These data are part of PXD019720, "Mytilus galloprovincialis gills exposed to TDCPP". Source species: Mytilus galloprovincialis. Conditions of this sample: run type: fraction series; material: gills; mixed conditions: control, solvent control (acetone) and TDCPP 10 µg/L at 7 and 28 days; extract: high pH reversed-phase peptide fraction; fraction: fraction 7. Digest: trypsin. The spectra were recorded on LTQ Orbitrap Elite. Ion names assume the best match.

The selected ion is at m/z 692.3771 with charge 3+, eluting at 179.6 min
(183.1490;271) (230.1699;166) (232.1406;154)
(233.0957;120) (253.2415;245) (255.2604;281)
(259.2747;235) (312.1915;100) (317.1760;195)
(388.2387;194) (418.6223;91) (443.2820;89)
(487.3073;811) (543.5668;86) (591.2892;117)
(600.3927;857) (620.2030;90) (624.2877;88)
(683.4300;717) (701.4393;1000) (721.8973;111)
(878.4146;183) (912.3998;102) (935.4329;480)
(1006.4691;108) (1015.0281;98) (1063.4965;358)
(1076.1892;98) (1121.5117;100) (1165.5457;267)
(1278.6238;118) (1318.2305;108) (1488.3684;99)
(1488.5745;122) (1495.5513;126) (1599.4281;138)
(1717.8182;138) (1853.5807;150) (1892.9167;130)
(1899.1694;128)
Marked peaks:
232.1406 → y2
591.2892 → y5
878.4146 → y7
935.4329 → y8
1006.4691 → y9
1063.4965 → y10
388.2387 → b2
487.3073 → b3
600.3927 → b4
701.4393 → b5
683.4300 → b5-H2O
233.0957 → internal TM
312.1915 → internal LTP
230.1699 → whole tag
Best match: (tmt)-GTVLTPLTGAGWTMVEGR
Assignment confidence: 0.99
Other candidates: nothing close
Chemical formula: C89[13C]4H152N23[15N]O27S
Mass error: +0.5 ppm
Matched intensity: 59%
Bonds covered: 10 of 17
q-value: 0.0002
Protein's organism: Mytilus galloprovincialis
Order not fixed by the main ion series: G1-T2, P6-T8, W12-T13, M14-E16, G17-R18